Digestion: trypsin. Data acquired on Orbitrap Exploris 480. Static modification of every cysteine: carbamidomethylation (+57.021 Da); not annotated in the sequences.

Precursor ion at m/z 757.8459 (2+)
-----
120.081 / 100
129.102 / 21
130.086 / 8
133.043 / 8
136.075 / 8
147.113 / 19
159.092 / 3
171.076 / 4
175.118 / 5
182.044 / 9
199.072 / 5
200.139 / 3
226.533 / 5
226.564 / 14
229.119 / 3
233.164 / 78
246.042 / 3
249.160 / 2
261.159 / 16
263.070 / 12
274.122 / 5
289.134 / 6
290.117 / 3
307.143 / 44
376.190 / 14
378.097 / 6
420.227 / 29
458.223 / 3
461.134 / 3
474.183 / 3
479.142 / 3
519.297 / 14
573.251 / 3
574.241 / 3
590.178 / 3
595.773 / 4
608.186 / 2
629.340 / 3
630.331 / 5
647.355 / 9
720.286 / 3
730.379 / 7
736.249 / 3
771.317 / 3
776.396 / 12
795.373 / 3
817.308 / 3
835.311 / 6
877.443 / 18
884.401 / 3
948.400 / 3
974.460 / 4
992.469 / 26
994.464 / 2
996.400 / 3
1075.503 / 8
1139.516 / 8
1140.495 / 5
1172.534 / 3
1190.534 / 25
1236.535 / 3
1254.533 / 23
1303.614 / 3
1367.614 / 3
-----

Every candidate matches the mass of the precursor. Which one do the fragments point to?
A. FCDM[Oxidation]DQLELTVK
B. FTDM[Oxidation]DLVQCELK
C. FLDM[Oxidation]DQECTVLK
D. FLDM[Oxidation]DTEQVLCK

Choose D, FLDM[Oxidation]DTEQVLCK.

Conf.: almost certain, 99%
Marked peaks: 147.11 [y1], 307.14 [y2], 420.23 [y3], 519.30 [y4], 647.36 [y5], 776.40 [y6], 877.44 [y7], 992.47 [y8], 1139.52 [y9], 1254.53 [y10], 1367.61 [y11], 261.16 [b2], 376.19 [b3], 996.40 [b8], 129.10 [y1-H2O], 130.09 [y1-NH3], 289.13 [y2-H2O], 290.12 [y2-NH3], 630.33 [y5-NH3], 974.46 [y8-H2O], 1075.50 [y9-CH4SO], 1236.54 [y10-H2O], 1303.61 [y11-CH4SO], 1190.53 [b10-H2O], 233.16 [a2], 229.12 [int LD], 263.07 [int DM[Oxidation]], 274.12 [int LC], 378.10 [int DM[Oxidation]D], 458.22 [int TEQV], 474.18 [int DTEQ], 479.14 [int DM[Oxidation]DT], 120.08 [Imm-F], 133.04 [Imm-C(cam)]